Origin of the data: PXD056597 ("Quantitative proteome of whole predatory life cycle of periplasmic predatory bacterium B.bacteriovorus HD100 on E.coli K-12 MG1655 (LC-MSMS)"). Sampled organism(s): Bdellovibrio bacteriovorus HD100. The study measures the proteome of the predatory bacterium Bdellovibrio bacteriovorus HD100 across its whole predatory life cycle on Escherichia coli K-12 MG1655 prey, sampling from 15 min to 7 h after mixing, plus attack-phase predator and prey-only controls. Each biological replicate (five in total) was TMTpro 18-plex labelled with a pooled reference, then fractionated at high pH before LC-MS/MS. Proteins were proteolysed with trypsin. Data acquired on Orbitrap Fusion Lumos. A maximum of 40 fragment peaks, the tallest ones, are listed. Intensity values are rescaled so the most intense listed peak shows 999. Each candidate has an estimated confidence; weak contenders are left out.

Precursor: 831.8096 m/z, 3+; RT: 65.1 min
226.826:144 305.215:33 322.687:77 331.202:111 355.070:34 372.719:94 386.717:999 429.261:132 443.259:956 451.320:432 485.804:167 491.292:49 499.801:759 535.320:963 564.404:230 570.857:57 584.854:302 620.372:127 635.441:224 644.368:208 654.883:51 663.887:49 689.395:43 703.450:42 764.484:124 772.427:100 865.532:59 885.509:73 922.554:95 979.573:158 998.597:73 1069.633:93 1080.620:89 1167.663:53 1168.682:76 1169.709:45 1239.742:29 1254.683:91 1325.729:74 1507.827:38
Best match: [+304.2071]-TTHQLLAVASSTGGTEALK[+304.2071]
Est. probability: 50%
Next best: [+304.2071]-TTHQLIAVASSTGGTEALK[+304.2071], 50%
Mass alone cannot separate the I and L versions.
Precursor neutral mass: 2492.407 Da
Assignments (top candidate): 451.320 = y1 | 564.404 = y2 | 635.441 = y3 | 764.484 = y4 | 865.532 = y5 | 922.554 = y6 | 979.573 = y7 | 1080.620 = y8 | 1167.663 = y9 | 1254.683 = y10 | 1325.729 = y11 | 644.368 = b3 | 322.687 = b3(2+) | 772.427 = b4 | 386.717 = b4(2+) | 885.509 = b5 | 443.259 = b5(2+) | 998.597 = b6 | 499.801 = b6(2+) | 1069.633 = b7 | 535.320 = b7(2+) | 584.854 = b8(2+) | 1239.742 = b9 | 620.372 = b9(2+) | 663.887 = b10(2+) | 491.292 = b6-NH3(2+) | 654.883 = b10-H2O(2+) | 305.215 = whole tag